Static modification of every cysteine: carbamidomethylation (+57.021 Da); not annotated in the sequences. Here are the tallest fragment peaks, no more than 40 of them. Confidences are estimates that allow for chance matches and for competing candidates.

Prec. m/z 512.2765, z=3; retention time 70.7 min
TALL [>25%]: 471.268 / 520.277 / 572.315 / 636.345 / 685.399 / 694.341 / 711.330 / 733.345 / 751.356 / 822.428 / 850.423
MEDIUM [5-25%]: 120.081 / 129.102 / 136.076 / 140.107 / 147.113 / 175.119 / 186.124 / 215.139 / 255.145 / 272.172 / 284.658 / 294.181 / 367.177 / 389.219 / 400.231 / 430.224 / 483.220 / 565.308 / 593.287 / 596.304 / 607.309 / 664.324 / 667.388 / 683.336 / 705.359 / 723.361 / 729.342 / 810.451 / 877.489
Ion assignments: y_1 +R 175.119 | y_2 +P 272.172 | y_3 +Q 400.231 | y_4 +A 471.268 | y_5 +T 572.315 | y_6 +L 685.399 | b_3 +RCL 430.224 | b_4 +Y 593.287 | b_5 +A 664.324 | b_6 +S 751.356 | b_7 +V 850.423 | y_2-17 255.145 | y_6-18 667.388 | b_6-18 733.345 | b_6-18^2 367.177 | a_6 723.361 | a_7 822.428 | int LT 215.139 | Y immonium 136.076
Shortlist:
1. RCLYASVLTAQPR, probability 99%
Modified residues: only the fixed ones
Elemental formula: C66H111N21O19S
Calculated mass: 1533.8086 Da
Error: -0.6 ppm
Explained intensity: 61%
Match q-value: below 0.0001
Protein: Elongation factor 2 (EEF2, P13639)
Location: 727-739
Measured neutral mass: 1533.808 Da
Stretches of unproven order: R1-L3

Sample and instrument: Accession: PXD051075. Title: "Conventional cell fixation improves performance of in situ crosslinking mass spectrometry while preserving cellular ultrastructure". The study's record names Escherichia coli and Homo sapiens. The sample: strain: A549; material: cells; treatment: 4% formaldehyde fixation; dose: 1 mM labeling reagent; time: 30 min labeling; medium: Ham's F-12K with 10% FBS. Proteins were subjected to digestion with trypsin. Spectra were recorded on Orbitrap Eclipse using HCD fragmentation.